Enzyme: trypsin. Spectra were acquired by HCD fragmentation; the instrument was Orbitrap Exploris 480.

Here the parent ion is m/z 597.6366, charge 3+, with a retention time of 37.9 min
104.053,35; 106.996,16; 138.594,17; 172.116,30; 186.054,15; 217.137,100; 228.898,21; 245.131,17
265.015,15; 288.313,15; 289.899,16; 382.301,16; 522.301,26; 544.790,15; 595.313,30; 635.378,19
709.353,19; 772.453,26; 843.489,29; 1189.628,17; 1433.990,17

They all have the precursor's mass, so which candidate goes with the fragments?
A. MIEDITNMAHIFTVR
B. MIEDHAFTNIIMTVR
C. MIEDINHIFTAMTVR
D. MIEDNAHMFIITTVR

Answer: A (MIEDITNMAHIFTVR). Ion types: b and y; matched: 9 for A, 2 for B, 4 for C and 2 for D.

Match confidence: high, 99%
Annotation: [(104.053, "immonium M"), (217.137, "a2"), (245.131, "b2"), (522.301, "y4"), (544.790, "y9(2+)"), (595.313, "y10(2+)"), (635.378, "y5"), (709.353, "y12(2+)"), (772.453, "y6"), (843.489, "y7"), (1189.628, "y10")]